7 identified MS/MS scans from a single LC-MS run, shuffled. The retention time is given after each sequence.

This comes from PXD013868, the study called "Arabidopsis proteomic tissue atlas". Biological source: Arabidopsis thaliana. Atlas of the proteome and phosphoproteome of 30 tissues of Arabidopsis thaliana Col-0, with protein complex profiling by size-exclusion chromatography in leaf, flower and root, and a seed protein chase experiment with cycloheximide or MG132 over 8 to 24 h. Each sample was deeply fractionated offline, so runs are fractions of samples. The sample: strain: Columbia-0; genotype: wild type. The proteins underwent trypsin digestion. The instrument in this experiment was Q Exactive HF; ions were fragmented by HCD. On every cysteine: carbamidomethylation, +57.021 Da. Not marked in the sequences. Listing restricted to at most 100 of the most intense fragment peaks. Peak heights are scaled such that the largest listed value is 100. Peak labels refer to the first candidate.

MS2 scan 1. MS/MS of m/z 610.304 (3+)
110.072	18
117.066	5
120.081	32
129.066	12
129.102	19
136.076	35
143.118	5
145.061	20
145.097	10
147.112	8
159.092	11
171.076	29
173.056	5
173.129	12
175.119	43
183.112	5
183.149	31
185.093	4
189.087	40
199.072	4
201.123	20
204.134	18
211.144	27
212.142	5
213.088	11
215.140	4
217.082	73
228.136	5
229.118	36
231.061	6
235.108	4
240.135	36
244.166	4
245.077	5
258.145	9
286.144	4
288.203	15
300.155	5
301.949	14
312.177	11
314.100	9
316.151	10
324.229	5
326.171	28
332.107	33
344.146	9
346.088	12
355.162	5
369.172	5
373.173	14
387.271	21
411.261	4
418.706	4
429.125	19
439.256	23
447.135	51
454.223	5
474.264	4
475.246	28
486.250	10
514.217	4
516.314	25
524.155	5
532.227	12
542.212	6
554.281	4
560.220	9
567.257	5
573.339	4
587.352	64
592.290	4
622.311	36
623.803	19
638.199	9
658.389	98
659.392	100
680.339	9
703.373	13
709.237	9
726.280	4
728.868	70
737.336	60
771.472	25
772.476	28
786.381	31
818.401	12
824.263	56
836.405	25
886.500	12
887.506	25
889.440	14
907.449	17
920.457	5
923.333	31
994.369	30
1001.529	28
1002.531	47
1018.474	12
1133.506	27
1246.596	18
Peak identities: 147.112 is y(1); 204.134 is y(2); 703.373 is y(6); 818.401 is y(7); 889.440 is y(8); 1018.474 is y(9); 1133.506 is y(10); 567.257 is y(10) 2+; 1246.596 is y(11); 623.803 is y(11) 2+; 680.339 is y(12) 2+; 728.868 is y(13) 2+; 786.381 is y(14) 2+; 145.061 is b(2); 258.145 is b(3); 373.173 is b(4); 129.102 is y(1)-H2O; 240.135 is b(3)-H2O; 355.162 is b(4)-H2O; 117.066 is a(2)
Proposed peptide: GSIDPLLDEADIDRDGK
Match confidence: 99%
Runners-up: none
Looks chimeric with: TDDDLAAEVLR [z=2] - 175.119 is y(1); 217.082 is b(2); 288.203 is y(2); 332.107 is b(3); 387.271 is y(3); 447.135 is b(4); 516.314 is y(4); 560.220 is b(5); 587.352 is y(5); 658.389 is y(6); 771.472 is y(7); 886.500 is y(8); 1001.529 is y(9)
Retention time: 77.0 min

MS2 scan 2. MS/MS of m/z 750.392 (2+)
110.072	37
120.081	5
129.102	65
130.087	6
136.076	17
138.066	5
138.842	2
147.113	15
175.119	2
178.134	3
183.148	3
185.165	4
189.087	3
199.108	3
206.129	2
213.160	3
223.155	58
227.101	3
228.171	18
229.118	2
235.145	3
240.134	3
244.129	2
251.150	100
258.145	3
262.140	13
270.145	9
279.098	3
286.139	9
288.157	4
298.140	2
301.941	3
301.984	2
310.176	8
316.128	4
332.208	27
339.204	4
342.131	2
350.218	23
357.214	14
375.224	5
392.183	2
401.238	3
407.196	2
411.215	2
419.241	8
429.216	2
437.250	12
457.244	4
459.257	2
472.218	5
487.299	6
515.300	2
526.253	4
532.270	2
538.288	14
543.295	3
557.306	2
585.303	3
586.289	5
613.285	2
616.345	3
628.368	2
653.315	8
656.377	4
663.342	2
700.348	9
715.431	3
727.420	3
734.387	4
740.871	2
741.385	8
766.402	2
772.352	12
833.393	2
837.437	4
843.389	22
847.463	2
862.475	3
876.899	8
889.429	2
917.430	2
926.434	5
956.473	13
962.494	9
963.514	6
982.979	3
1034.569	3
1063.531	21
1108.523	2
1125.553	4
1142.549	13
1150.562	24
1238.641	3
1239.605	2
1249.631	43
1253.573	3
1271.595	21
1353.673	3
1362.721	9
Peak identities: 147.113 is y(1); 262.140 is y(2); 375.224 is y(3); 538.288 is y(4); 653.315 is y(5); 766.402 is y(6); 837.437 is y(7); 1063.531 is y(9); 532.270 is y(9) 2+; 1150.562 is y(10); 1249.631 is y(11); 1362.721 is y(12); 251.150 is b(2); 350.218 is b(3); 437.250 is b(4); 663.342 is b(6); 734.387 is b(7); 847.463 is b(8); 962.494 is b(9); 1125.553 is b(10); 1238.641 is b(11); 1353.673 is b(12); 129.102 is y(1)-H2O; 130.087 is y(1)-NH3; 244.129 is y(2)-H2O; 357.214 is y(3)-H2O; 332.208 is b(3)-H2O; 419.241 is b(4)-H2O; 223.155 is a(2); 741.385 is p-H2O 2+; 185.165 is internal LV-CO; 199.108 is internal PE-CO; 213.160 is internal LV; 227.101 is internal PE; 229.118 is internal ID; 279.098 is internal DY; 298.140 is internal PEA; 392.183 is internal IDY; 526.253 is internal PEAID; 110.072 is imm H; 136.076 is imm Y
Proposed peptide: HLVSPEAIDYLDK
Match confidence: 99%
Runners-up: none
Looks chimeric with: TSVLVSEEDEEATFVEPSKR [z=3] - 175.119 is y(1); 189.087 is b(2); 288.157 is b(3); 401.238 is b(4); 487.299 is y(4); 616.345 is y(5); 862.475 is y(7); 1034.569 is y(9)
Retention time: 72.7 min

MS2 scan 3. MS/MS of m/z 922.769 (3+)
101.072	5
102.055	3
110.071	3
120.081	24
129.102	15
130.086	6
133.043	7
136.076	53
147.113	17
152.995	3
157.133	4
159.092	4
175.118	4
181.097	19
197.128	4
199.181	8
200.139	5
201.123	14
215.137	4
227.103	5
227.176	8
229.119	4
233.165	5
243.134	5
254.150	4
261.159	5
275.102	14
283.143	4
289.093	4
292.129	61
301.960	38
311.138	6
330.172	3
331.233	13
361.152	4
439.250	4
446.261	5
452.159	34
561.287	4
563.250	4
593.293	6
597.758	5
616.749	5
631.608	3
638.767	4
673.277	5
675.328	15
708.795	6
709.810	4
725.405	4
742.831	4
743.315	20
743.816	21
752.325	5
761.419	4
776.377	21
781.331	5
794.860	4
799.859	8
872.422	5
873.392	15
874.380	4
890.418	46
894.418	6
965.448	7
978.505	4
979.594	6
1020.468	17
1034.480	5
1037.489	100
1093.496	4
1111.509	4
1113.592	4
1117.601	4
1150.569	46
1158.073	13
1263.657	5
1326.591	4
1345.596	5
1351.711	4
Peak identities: 147.113 is y(1); 331.233 is y(3); 446.261 is y(4); 561.287 is y(5); 675.328 is y(6); 776.377 is y(7); 890.418 is y(8); 1037.489 is y(9); 1150.569 is y(10); 1263.657 is y(11); 1158.073 is y(21) 2+; 292.129 is b(2); 452.159 is b(3); 616.749 is b(10) 2+; 673.277 is b(11) 2+; 708.795 is b(12) 2+; 752.325 is b(13) 2+; 129.102 is y(1)-H2O; 130.086 is y(1)-NH3; 872.422 is y(8)-H2O; 873.392 is y(8)-NH3; 1020.468 is y(9)-NH3; 275.102 is b(2)-NH3; 743.315 is b(13)-H2O 2+; 743.816 is b(13)-NH3 2+; 799.859 is b(14)-H2O 2+; 199.181 is internal LI-CO; 201.123 is internal SL; 227.176 is internal LI; 229.119 is internal DL; 233.165 is internal IF-CO; 261.159 is internal IF; 289.093 is internal QC; 101.072 is imm Q; 110.071 is imm H; 120.081 is imm F; 133.043 is imm C(cam); 136.076 is imm Y
Proposed peptide: YQCPPGHYNDLASLIFNTNDDAIK
Match confidence: 99%
Runners-up: none
Retention time: 101.4 min

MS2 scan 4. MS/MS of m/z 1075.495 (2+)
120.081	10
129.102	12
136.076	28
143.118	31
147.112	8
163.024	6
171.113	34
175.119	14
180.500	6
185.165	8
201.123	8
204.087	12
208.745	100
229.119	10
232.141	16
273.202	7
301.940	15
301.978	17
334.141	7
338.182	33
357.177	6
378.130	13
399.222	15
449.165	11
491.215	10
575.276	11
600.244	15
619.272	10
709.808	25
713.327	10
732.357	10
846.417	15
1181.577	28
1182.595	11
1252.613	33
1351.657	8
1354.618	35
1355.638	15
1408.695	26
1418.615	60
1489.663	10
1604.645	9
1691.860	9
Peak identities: 175.119 is y(1); 338.182 is y(2); 600.244 is y(4); 713.327 is y(5); 1418.615 is y(11); 709.808 is y(11) 2+; 1489.663 is y(12); 171.113 is b(2); 399.222 is b(4); 732.357 is b(7); 1354.618 is y(11)-CH4SO; 143.118 is a(2); 334.141 is internal FDA; 378.130 is internal DFD; 449.165 is internal DFDA; 491.215 is internal LDFD; 120.081 is imm F; 136.076 is imm Y
Proposed peptide: AVLDFDAPCSTM[+15.9949]LLM[+15.9949]DYR
Match confidence: 90%
Runners-up: none
Retention time: 97.1 min

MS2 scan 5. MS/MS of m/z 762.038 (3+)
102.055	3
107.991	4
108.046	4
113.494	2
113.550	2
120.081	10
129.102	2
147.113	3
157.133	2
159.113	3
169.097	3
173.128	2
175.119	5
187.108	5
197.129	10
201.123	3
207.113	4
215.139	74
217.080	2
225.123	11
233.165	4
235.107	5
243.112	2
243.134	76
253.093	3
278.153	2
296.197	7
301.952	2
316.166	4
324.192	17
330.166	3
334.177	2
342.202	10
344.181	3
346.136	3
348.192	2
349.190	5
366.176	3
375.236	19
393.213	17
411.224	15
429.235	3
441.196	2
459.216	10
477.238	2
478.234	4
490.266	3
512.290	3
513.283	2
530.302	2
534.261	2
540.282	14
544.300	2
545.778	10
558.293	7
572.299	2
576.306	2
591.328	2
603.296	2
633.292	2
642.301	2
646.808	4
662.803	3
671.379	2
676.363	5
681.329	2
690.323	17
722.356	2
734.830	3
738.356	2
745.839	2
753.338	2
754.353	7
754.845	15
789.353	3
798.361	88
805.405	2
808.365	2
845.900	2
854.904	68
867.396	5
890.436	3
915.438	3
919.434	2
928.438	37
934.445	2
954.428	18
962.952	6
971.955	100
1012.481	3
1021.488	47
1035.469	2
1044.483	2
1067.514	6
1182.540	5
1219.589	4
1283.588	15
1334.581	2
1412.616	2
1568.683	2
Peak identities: 175.119 is y(1); 375.236 is y(3); 490.266 is y(4); 676.363 is y(6); 805.405 is y(7); 934.445 is y(8); 545.778 is y(9) 2+; 603.296 is y(10) 2+; 646.808 is y(11) 2+; 690.323 is y(12) 2+; 754.845 is y(13) 2+; 798.361 is y(14) 2+; 854.904 is y(15) 2+; 928.438 is y(16) 2+; 971.955 is y(17) 2+; 1021.488 is y(18) 2+; 681.329 is y(18) 3+; 243.134 is b(2); 342.202 is b(3); 429.235 is b(4); 576.306 is b(5); 572.299 is y(5)-NH3; 459.216 is y(8)-NH3 2+; 745.839 is y(13)-H2O 2+; 789.353 is y(14)-H2O 2+; 845.900 is y(15)-H2O 2+; 919.434 is y(16)-H2O 2+; 962.952 is y(17)-H2O 2+; 1012.481 is y(18)-H2O 2+; 225.123 is b(2)-H2O; 324.192 is b(3)-H2O; 411.224 is b(4)-H2O; 558.293 is b(5)-H2O; 671.379 is b(6)-H2O; 102.055 is a(1); 215.139 is a(2); 159.113 is internal VS-CO; 169.097 is internal VS-H2O; 173.128 is internal IS-CO; 187.108 is internal VS; 201.123 is internal IS; 207.113 is internal SF-CO; 235.107 is internal SF; 316.166 is internal VSF-H2O; 330.166 is internal ISE; 334.177 is internal VSF; 348.192 is internal SFI; 477.238 is internal FISE; 120.081 is imm F
Proposed peptide: ELVSFISESSDREESVDISR
Match confidence: 99%
Runners-up: none
Retention time: 79.5 min

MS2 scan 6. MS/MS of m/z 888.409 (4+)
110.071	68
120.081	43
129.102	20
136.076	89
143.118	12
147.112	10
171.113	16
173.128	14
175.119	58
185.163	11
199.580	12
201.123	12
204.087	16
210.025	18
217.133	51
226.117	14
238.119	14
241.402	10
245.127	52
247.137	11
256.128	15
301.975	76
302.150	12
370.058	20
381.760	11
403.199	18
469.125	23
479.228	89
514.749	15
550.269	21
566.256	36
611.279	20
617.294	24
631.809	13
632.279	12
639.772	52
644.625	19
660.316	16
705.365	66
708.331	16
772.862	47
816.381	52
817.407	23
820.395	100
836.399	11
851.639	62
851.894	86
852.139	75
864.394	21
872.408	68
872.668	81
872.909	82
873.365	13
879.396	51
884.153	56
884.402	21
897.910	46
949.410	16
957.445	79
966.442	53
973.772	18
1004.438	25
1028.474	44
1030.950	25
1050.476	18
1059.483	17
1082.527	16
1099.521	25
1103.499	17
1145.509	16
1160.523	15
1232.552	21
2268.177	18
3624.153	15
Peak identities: 175.119 is y(1); 705.365 is y(6); 820.395 is y(7); 957.445 is y(8); 479.228 is y(8) 2+; 1028.474 is y(9); 514.749 is y(9) 2+; 1099.521 is y(10); 550.269 is y(10) 2+; 631.809 is y(11) 2+; 660.316 is y(12) 2+; 772.862 is y(14) 2+; 816.381 is y(15) 2+; 897.910 is y(16) 2+; 966.442 is y(17) 2+; 644.625 is y(17) 3+; 1030.950 is y(18) 2+; 851.639 is y(30) 4+; 245.127 is b(2); 302.150 is b(3); 403.199 is b(4); 949.410 is b(25) 3+; 1059.483 is b(28) 3+; 217.133 is a(2); 872.408 is p-CH4SO 4+; 884.153 is p-NH3 4+; 173.128 is internal IS-CO; 201.123 is internal IS; 226.117 is internal PQ; 238.119 is internal PGT-H2O; 256.128 is internal PGT; 110.071 is imm H; 120.081 is imm F; 136.076 is imm Y; 851.894 is y(30) 4+ isotope; 852.139 is y(30) 4+ 2nd isotope; 884.402 is p-NH3 4+ isotope
Proposed peptide: FPGTTEQNQQM[+15.9949]LVEHYSPQGYAAHDGSWISR
Match confidence: 99%
Runners-up: none
Retention time: 76.0 min

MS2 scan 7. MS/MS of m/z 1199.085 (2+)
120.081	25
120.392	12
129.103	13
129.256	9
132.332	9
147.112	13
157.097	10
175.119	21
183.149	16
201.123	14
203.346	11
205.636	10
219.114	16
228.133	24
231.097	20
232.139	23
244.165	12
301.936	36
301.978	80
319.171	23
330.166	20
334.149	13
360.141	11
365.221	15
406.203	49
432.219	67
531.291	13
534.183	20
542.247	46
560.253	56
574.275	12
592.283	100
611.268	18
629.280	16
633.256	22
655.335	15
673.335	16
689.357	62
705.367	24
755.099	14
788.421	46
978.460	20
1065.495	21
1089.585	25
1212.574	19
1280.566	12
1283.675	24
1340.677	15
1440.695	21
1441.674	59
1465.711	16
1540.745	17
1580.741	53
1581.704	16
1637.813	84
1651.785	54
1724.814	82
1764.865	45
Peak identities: 175.119 is y(1); 319.171 is y(3); 406.203 is y(4); 592.283 is y(5); 705.367 is y(6); 978.460 is y(8); 1065.495 is y(9); 1212.574 is y(10); 1441.674 is y(12); 1540.745 is y(13); 1637.813 is y(14); 1724.814 is y(15); 201.123 is b(2); 330.166 is b(3); 560.253 is b(5); 673.335 is b(6); 574.275 is y(5)-H2O; 542.247 is b(5)-H2O; 655.335 is b(6)-H2O; 231.097 is internal TE; 360.141 is internal ETE; 120.081 is imm F
Proposed peptide: VTETEISPVTQFSSWIWSGSR
Match confidence: 99%
Runners-up: none
Retention time: 119.5 min